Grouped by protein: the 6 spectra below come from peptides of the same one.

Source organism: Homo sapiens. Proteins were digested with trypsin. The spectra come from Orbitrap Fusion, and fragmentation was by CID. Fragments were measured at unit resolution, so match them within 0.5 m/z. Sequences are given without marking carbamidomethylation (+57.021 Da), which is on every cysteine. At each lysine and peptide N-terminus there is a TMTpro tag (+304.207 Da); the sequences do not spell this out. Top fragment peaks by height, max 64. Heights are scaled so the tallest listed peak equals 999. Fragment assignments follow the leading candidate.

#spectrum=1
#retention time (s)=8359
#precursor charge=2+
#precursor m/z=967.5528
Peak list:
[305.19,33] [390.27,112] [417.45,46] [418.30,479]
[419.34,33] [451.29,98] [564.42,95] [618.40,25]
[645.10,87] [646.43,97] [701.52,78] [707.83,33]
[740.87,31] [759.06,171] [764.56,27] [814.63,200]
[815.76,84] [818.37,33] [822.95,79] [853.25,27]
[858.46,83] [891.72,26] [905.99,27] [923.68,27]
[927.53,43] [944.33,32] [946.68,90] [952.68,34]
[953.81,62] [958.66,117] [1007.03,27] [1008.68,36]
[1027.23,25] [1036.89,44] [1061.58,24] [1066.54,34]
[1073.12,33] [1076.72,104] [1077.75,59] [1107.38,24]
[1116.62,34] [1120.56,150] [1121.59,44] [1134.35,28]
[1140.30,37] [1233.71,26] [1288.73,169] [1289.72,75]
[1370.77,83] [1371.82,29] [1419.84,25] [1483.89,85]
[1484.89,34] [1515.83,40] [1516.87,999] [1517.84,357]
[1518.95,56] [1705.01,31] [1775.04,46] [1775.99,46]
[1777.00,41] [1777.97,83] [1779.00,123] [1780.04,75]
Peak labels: 451.29 (y(1) +K); 564.42 (y(2) +L); 701.52 (y(3) +H); 814.63 (y(4) +L); 1076.72 (y(6) +FD); 1288.73 (y(8) +PD); 645.10 (y(8)²⁺); 1419.84 (y(9) +M); 1516.87 (y(10) +P); 759.06 (y(10)²⁺); 418.30 (b(1) +I); 646.43 (b(3) +PM); 858.46 (b(5) +PD); 1120.56 (b(7) +FD); 1233.71 (b(8) +L); 1370.77 (b(9) +H); 1483.89 (b(10) +L); 390.27 (a(1)); 618.40 (a(3)); 958.66 (precursor-H2O²⁺); 419.34 (b(1) M+1); 815.76 (y(4) M+1); 1077.75 (y(6) M+1); 1121.59 (b(7) M+1); 1289.72 (y(8) M+1); 1371.82 (b(9) M+1); 1484.89 (b(10) M+1); 1517.84 (y(10) M+1)
Proposed peptide: IPMPDFDLHLK
Match probability: 0.99
Alternatives: nothing close

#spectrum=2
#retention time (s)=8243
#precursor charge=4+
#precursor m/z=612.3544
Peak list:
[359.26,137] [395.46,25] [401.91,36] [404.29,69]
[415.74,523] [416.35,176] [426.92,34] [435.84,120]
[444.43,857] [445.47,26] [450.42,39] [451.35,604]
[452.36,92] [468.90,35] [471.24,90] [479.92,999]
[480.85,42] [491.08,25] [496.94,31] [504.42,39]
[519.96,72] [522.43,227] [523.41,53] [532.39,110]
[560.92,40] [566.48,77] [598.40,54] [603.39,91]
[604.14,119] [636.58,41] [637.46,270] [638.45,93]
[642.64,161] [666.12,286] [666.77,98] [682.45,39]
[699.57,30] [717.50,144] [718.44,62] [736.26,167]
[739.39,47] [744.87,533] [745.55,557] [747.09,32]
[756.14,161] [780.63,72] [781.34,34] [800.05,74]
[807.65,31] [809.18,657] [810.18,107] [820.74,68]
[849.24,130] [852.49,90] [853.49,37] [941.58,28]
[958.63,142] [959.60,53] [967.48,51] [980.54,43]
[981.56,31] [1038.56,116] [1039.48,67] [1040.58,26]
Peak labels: 451.35 (y(1) +K); 522.43 (y(2) +A); 637.46 (y(3) +D); 807.65 (y(5) +GL); 744.87 (y(11)²⁺); 780.63 (y(12)²⁺ +A); 809.18 (y(13)²⁺ +G); 404.29 (b(1) +V); 532.39 (b(2) +Q); 603.39 (b(3) +A); 717.50 (b(4) +N); 359.26 (b(4)²⁺); 444.43 (b(6)²⁺ +LG); 958.63 (b(7) +A); 479.92 (b(7)²⁺); 642.64 (b(10)²⁺ +PDI); 756.14 (b(12)²⁺ +NI); 849.24 (b(14)²⁺ +EG); 941.58 (b(7)-NH3); 1038.56 (b(8)-NH3); 452.36 (y(1) M+1); 523.41 (y(2) M+1); 638.45 (y(3) M+1); 718.44 (b(4) M+1); 959.60 (b(7) M+1); 1039.48 (b(8)-NH3 M+1)
Proposed peptide: VQANLGAPDINIEGLDAK
Match probability: 0.99
Alternatives: nothing close

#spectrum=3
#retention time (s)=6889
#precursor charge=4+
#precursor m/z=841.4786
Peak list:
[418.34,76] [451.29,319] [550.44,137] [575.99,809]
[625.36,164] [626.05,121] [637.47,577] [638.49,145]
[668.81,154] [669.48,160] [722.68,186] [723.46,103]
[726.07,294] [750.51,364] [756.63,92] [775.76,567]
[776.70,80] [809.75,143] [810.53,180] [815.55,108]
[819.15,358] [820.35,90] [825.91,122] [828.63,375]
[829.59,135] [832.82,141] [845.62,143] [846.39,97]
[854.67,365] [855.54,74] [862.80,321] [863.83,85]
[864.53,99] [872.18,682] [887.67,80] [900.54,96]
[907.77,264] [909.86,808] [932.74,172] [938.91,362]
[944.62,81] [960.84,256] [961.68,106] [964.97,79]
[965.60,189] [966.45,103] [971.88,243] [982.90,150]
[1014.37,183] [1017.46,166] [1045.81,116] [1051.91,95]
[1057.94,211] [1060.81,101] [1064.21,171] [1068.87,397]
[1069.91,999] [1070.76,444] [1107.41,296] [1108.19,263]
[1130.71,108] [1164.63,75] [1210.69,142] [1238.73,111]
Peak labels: 451.29 (y(1) +K); 550.44 (y(2) +V); 637.47 (y(3) +S); 750.51 (y(4) +L); 887.67 (y(5) +H); 944.62 (y(6) +G); 1130.71 (y(8) +GE); 722.68 (y(11)²⁺ +ISL); 828.63 (y(13)²⁺ +PD); 1014.37 (y(18)²⁺); 1057.94 (y(19)²⁺ +S); 1107.41 (y(20)²⁺ +V); 1164.63 (y(21)²⁺ +D); 982.90 (y(25)³⁺); 418.34 (b(1) +I); 575.99 (b(6)²⁺); 625.36 (b(7)²⁺ +V); 726.07 (b(10)²⁺ +SGG); 775.76 (b(11)²⁺ +V); 819.15 (b(12)²⁺ +S); 854.67 (b(13)²⁺ +A); 960.84 (b(15)²⁺ +PD); 1060.81 (b(17)²⁺ +IS); 1238.73 (b(21)²⁺); 872.18 (b(22)³⁺ +H); 909.86 (b(23)³⁺ +L); 938.91 (b(24)³⁺ +S); 845.62 (b(13)-H2O²⁺); 907.77 (y(15)²⁺ or b(3)); 638.49 (y(3) M+1)
Proposed peptide: IKGGADVSGGVSAPDISLGEGHLSVK
Match probability: 0.99
Alternatives: nothing close

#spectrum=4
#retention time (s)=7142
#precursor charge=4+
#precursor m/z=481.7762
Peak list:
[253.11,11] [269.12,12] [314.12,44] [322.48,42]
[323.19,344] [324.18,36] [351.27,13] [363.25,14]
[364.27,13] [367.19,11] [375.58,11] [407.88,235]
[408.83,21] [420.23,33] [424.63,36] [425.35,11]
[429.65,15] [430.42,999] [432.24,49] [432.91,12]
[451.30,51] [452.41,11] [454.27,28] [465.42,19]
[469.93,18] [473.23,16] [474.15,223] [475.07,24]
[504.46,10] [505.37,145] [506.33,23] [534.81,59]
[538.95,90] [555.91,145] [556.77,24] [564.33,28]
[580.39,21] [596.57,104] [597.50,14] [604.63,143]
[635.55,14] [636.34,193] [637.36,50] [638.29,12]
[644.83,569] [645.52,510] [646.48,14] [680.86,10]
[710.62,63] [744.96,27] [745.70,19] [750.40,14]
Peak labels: 451.30 (y(1) +K); 564.33 (y(2) +L); 407.88 (y(4)²⁺ +LH); 538.95 (y(6)²⁺ +FD); 596.57 (y(7)²⁺ +D); 644.83 (y(8)²⁺ +P); 430.42 (y(8)³⁺); 710.62 (y(9)²⁺ +M); 474.15 (y(9)³⁺); 505.37 (b(2) +IS); 636.34 (b(3) +M); 555.91 (b(7)²⁺); 452.41 (y(1) M+1); 506.33 (b(2) M+1); 637.36 (b(3) M+1)
Proposed peptide: ISMPDFDLHLK
Match probability: 0.99
Alternatives: nothing close

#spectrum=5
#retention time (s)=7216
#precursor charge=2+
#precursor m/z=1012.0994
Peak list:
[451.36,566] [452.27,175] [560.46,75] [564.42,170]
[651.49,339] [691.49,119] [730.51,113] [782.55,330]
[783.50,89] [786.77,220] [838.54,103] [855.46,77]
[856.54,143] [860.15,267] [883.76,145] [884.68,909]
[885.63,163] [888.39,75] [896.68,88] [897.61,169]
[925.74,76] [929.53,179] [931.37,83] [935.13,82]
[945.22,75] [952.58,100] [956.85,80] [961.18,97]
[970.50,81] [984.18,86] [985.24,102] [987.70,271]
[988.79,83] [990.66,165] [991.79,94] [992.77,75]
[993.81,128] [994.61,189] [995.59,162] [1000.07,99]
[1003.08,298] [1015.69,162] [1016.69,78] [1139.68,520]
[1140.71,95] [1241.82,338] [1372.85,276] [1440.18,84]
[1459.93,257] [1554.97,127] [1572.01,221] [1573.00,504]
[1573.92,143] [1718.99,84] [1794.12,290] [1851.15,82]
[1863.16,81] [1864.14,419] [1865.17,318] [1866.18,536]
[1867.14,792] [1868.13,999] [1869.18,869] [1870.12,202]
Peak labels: 451.36 (y(1) +K); 564.42 (y(2) +I); 651.49 (y(3) +S); 782.55 (y(4) +M); 1139.68 (y(7) +MPE); 1572.01 (y(8) +K); 786.77 (y(8)²⁺); 884.68 (b(2) +FK); 1015.69 (b(3) +M); 1241.82 (b(5) +PE); 1372.85 (b(6) +M); 1459.93 (b(7) +S); 730.51 (b(7)²⁺); 1573.00 (b(8) +I); 990.66 (y(6)-H2O); 856.54 (a(2)); 987.70 (a(3)); 1554.97 (b(8)-H2O or y(8)-NH3); 1003.08 (precursor-H2O²⁺); 783.50 (y(4) M+1); 885.63 (b(2) M+1); 991.79 (y(6)-H2O M+1); 1016.69 (b(3) M+1); 1140.71 (y(7) M+1); 1573.92 (b(8) M+1)
Proposed peptide: FKMPEMSIK
Match probability: 0.99
Alternatives: nothing close

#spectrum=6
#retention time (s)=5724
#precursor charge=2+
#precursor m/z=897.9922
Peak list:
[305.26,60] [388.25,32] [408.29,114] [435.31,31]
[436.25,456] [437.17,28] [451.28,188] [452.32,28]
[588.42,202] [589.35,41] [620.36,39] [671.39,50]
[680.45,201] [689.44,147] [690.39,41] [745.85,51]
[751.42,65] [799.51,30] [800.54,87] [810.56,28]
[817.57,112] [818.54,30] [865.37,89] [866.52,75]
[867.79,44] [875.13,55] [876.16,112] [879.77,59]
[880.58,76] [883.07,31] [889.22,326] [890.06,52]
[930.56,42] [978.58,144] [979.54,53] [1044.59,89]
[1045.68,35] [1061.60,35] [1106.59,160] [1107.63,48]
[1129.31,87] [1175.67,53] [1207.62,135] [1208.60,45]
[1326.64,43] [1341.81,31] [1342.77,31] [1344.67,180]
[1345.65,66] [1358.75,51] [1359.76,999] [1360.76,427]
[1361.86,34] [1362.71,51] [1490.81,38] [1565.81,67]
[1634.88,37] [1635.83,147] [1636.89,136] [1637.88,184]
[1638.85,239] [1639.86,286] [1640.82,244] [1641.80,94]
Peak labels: 451.28 (y(1) +K); 588.42 (y(2) +H); 689.44 (y(3) +T); 817.57 (y(4) +Q); 930.56 (y(5) +I); 1044.59 (y(6) +N); 1175.67 (y(7) +M); 1359.76 (y(9) +PS); 680.45 (y(9)²⁺); 436.25 (b(1) +M); 620.36 (b(3) +PS); 751.42 (b(4) +M); 865.37 (b(5) +N); 978.58 (b(6) +I); 1106.59 (b(7) +Q); 1207.62 (b(8) +T); 1344.67 (b(9) +H); 799.51 (y(4)-H2O); 800.54 (y(4)-NH3); 1341.81 (y(9)-H2O); 1326.64 (b(9)-H2O); 408.29 (a(1)); 889.22 (precursor-H2O²⁺); 437.17 (b(1) M+1); 452.32 (y(1) M+1); 589.35 (y(2) M+1); 690.39 (y(3) M+1); 818.54 (y(4) M+1); 979.54 (b(6) M+1); 1045.68 (y(6) M+1); 1107.63 (b(7) M+1); 1208.60 (b(8) M+1); 1345.65 (b(9) M+1); 1360.76 (y(9) M+1)
Proposed peptide: MPSMNIQTHK
Match probability: 0.99
Alternatives: nothing close

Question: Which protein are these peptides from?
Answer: Neuroblast differentiation-associated protein AHNAK (AHNAK, Q09666).